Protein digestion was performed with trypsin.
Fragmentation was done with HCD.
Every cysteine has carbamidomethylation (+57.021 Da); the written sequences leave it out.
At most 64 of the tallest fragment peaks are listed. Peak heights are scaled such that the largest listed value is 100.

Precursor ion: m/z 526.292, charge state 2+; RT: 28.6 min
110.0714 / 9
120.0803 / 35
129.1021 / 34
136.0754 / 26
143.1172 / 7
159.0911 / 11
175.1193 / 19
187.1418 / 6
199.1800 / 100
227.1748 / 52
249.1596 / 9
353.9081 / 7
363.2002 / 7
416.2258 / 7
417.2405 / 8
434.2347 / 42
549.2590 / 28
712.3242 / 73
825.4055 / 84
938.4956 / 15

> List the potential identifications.
LLIYDASTR
Estimated probability: 0.99

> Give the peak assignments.
136.0754 imm. Y; 175.1193 y1; 199.1800 a2; 227.1748 b2; 363.2002 y3; 416.2258 y4-H2O; 434.2347 y4; 549.2590 y5; 712.3242 y6; 825.4055 y7; 938.4956 y8

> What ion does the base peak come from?
mz=199.1800; ion=a2; description=the first 2 residues (LL), charge 1+, minus CO

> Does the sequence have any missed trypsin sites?
No, none.

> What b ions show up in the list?
b2.

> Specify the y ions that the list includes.
y1, y3, y4, y5, y6, y7 and y8.